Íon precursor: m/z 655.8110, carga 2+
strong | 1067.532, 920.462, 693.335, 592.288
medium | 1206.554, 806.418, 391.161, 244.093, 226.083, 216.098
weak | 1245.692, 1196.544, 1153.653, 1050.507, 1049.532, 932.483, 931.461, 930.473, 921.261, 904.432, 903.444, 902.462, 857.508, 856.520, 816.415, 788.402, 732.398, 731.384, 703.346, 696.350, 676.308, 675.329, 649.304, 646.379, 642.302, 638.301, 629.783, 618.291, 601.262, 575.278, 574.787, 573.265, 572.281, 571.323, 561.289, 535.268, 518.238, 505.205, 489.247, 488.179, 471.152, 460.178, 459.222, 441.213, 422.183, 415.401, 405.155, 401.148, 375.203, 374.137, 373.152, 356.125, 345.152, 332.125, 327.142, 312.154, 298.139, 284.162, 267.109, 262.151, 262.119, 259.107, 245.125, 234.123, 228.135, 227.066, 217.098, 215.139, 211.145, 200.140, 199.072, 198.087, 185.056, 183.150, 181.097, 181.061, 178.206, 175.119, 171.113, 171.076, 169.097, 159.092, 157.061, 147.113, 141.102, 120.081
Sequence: NEFNLTGLC(cam)SR, 0.99
Modifications: carbamidomethylation on C9 | Elemental formula: C54H87N17O19S | Calculated mass: 1309.6085 Da | Bond coverage: 9 of 10 | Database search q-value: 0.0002 | Protein: Protein MAK16 homolog (LOC113507314, A0A7E5WYN5) | Species: Trichoplusia ni | Stretches of unproven order: N1-E2
Labelled peaks: imm F 120.08, internal GL 171.11, y_1 175.12, internal NL-CO 200.14, internal LT 215.14, a_2 216.10, b_2-H2O 226.08, b_2-NH3 227.07, internal NL 228.14, internal FN-CO 234.12, b_2 244.09, y_2-NH3 245.13, internal FN 262.12, y_2 262.15, b_3-H2O 373.15, b_3-NH3 374.14, internal FNL 375.20, b_3 391.16, y_3-NH3 405.16, y_3 422.18, b_4-NH3 488.18, b_4 505.21, y_4-NH3 518.24, y_4 535.27, y_5 592.29, b_5-NH3 601.26, b_5 618.29, y_6-H2O 675.33, y_6-NH3 676.31, y_6 693.34, y_7-H2O 788.40, y_7 806.42, y_8-NH3 903.44, y_8 920.46, y_9-NH3 1050.51, y_9 1067.53

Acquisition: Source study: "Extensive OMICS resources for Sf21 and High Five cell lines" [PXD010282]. Organisms in this study: Spodoptera frugiperda and Trichoplusia ni. The sample: strain: High Five; material: cells; extract: tryptic peptides, high pH reversed-phase prefractionated; method: MaxQuant Andromeda peak list, HCD FTMS. The proteins had been digested by trypsin. Fragment peaks have been charge-reduced to 1+ wherever their charge could be determined.